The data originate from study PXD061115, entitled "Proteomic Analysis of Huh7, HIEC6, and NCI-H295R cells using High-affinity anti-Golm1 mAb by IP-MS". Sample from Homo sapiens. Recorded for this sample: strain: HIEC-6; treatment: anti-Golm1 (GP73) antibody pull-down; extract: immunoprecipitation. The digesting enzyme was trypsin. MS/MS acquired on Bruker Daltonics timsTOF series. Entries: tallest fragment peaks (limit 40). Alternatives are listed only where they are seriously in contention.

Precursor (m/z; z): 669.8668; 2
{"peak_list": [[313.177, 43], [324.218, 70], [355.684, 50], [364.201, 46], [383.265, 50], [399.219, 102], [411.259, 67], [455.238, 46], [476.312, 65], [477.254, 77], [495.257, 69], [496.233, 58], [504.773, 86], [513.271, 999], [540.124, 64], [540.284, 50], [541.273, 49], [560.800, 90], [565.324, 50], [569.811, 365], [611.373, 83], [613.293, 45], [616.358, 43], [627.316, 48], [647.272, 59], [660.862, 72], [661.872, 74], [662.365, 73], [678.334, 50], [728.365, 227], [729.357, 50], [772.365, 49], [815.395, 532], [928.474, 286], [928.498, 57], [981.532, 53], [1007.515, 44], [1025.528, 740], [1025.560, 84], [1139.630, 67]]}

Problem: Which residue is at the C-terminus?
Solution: R (arginine).

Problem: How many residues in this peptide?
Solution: Residues: 12.

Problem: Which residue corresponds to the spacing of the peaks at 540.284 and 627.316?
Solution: The gap equals 87.032 and corresponds to serine (S), which has a residue mass of 87.032.

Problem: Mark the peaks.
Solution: y6-H2O^2 (355.68), a4 (383.27), internal-PLST (399.22), b4 (411.26), y9^2 (513.27), y4 (540.28), y10-H2O^2 (560.80), y10^2 (569.81), b6 (611.37), y5 (627.32), prec-H2O^2 (660.86), y6 (728.37), y7 (815.40), y8 (928.47), y9-H2O (1007.52), y9 (1025.53)

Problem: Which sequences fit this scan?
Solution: SLLPLSTSLDHR
Estimated probability: 0.99

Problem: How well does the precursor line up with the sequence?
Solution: Compared with the calculated m/z (669.8724), the error amounts to -8.4 ppm.

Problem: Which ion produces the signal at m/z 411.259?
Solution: m/z 411.259 is assigned as b4, that is, the first 4 residues (SLLP), charge 1+.

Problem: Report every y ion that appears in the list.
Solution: y4, y5, y6, y7, y8, y9 and y10.